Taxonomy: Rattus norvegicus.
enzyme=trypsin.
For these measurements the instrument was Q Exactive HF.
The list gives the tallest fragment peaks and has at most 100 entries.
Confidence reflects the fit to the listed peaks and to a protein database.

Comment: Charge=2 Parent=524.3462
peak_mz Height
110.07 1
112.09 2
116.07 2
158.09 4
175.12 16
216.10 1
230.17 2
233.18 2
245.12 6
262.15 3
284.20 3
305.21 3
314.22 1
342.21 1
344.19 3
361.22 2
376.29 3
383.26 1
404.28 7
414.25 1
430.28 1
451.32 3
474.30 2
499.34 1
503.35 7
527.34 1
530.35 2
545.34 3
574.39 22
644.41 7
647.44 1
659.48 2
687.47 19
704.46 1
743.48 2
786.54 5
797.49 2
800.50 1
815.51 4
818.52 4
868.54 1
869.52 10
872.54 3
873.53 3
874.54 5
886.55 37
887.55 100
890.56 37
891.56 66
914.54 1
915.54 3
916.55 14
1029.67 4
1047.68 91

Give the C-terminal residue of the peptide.
R, that is, arginine.

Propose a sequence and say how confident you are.
[+304.2071]-VVAIVSR
P(correct): 99%
Could also be: none in contention

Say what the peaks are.
112.09 → R-NH3 immonium
158.09 → y1-NH3
175.12 → y1
245.12 → y2-NH3
262.15 → y2
284.20 → int(VAI)
305.21 → whole tag
344.19 → y3-NH3
361.22 → y3
376.29 → a1
383.26 → int(VAIV)
404.28 → b1
474.30 → y4
503.35 → b2
545.34 → y5
574.39 → b3
644.41 → y6
659.48 → a4
687.47 → b4
786.54 → b5
1047.68 → precursor